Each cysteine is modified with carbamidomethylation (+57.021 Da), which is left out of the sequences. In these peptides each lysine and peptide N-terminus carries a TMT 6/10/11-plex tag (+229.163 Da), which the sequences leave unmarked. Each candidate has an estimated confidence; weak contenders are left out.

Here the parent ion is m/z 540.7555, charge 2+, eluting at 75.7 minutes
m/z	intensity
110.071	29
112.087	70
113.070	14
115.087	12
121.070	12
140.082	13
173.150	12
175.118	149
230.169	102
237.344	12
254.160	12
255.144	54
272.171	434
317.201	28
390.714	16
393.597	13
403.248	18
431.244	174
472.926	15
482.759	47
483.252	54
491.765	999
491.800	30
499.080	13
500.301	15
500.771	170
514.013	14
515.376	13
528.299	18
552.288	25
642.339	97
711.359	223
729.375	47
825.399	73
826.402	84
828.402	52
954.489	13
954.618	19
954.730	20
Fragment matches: 175.118 = y1 | 272.171 = y2 | 317.201 = b1 | 431.244 = b2 | 528.299 = b3 | 642.339 = b4 | 254.160 = y2-18 | 255.144 = y2-17 | 552.288 = y5-98 | 711.359 = b5-98 | 403.248 = a2 | 500.301 = a3 | 491.765 = parent-98^2 | 112.087 = immonium R-17 | 230.169 = intact tag
Leading candidate: SNPNS[+79.9663]PR (99%)
Formula: C38[13C]4H71N13[15N]O17P
Neutral mass: 1079.496 Da
Stretches of unproven order: none

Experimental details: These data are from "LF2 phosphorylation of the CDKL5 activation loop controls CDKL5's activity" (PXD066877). Source organism: Chlamydomonas reinhardtii. Recorded for this sample: method: TMT 6-plex, Q Exactive Plus. Digestion: trypsin. Fragment ions were generated by HCD.